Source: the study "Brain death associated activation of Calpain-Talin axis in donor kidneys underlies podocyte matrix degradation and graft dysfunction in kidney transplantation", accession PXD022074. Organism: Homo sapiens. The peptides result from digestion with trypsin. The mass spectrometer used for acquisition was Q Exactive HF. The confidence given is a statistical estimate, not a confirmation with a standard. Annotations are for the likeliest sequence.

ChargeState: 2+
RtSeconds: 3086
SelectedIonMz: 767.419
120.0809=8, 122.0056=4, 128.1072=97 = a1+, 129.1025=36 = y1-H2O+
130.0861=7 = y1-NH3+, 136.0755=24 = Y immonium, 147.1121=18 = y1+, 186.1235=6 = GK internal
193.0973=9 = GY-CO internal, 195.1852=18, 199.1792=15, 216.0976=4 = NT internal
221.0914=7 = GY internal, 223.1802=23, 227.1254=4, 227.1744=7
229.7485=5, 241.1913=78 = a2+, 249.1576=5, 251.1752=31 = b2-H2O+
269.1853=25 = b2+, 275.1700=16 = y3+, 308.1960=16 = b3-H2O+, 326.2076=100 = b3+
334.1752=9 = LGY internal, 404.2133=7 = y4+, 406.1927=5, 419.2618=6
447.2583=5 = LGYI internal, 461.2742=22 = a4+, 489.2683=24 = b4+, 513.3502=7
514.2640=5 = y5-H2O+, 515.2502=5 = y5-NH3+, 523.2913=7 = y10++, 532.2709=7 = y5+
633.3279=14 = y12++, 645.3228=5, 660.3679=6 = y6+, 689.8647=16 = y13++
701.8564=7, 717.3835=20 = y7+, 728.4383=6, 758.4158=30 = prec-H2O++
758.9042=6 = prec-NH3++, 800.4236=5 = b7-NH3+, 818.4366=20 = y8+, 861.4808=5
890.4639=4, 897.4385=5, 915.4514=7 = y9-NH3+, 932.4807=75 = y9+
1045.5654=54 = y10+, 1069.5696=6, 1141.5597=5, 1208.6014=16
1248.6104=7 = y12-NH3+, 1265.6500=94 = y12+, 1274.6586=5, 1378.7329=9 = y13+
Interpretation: (ac)-ILGYINTGKQEGAK - high, 85%; else other - very low, 15%
Chemical formula: C68H112N18O22
Calculated monoisotopic mass: 1532.8199 Da
Cleavages seen: 12 of 13
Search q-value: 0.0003
Protein: Aldehyde dehydrogenase, mitochondrial (ALDH2, P05091)
Taxon: Homo sapiens